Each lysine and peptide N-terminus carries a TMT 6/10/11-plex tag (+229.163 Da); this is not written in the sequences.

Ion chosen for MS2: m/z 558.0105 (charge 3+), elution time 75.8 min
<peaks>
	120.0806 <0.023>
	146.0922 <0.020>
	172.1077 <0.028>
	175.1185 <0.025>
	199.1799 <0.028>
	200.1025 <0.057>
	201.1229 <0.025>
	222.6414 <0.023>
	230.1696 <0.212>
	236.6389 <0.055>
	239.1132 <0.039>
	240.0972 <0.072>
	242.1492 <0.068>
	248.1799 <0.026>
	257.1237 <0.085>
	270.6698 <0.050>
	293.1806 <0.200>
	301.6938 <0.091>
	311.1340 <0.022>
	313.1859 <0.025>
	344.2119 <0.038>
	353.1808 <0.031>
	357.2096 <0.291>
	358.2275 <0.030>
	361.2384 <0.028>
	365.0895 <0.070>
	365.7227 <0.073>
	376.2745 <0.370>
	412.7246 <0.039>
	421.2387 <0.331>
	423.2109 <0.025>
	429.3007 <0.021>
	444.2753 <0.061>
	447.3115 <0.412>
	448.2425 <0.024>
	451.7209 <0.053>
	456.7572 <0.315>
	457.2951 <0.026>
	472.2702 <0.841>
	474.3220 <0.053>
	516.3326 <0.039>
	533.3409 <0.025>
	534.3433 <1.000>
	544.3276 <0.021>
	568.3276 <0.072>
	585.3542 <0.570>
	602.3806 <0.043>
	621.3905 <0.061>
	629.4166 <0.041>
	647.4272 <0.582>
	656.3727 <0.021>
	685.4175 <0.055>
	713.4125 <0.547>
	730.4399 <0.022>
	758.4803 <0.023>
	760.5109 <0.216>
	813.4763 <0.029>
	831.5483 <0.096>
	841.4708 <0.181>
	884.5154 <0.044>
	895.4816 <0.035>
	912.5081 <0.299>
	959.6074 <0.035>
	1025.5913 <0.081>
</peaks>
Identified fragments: 534.3433 y(3) | 472.2702 b(3) | 647.4272 y(4) | 585.3542 b(4) | 713.4125 b(5) | 447.3115 y(2) | 376.2745 y(1) | 912.5081 b(7) | 760.5109 y(5) | 230.1696 whole tag | 841.4708 b(6) | 831.5483 y(6) | 257.1237 int. QQ | 1025.5913 b(8) | 568.3276 b(4)-NH3 | 242.1492 int. QL | 444.2753 a(3) | 200.1025 int. QA | 685.4175 a(5) | 884.5154 a(7) | 629.4166 y(4)-H2O | 516.3326 y(3)-H2O | 344.2119 b(2) | 959.6074 y(7) | 895.4816 b(7)-NH3 | 813.4763 a(6) | 172.1077 int. QA-CO | 201.1229 int. LS | 313.1859 int. QAL | 429.3007 y(2)-H2O
Shortlist:
1. GGQLQQALLSAK 0.99
Modifications: only the fixed ones
Elemental formula: C68[13C]8H132N18[15N]2O21
Monoisotopic mass: 1671.0085 Da
Precursor mass error: +0.7 ppm
Backbone bonds with an ion: 10 of 11
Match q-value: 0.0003
Observed mass: 1671.010 Da
Stretches of unproven order: G1-G2

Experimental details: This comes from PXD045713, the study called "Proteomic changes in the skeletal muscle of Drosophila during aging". The sample under study is from Drosophila melanogaster. Sample conditions: run type: fraction series; strain: w1118; material: thorax (skeletal muscle), male; mixed conditions: age 1 week and 8 weeks; fraction: 4. The digestion used trypsin. Instrument: Orbitrap Fusion; fragmentation: HCD.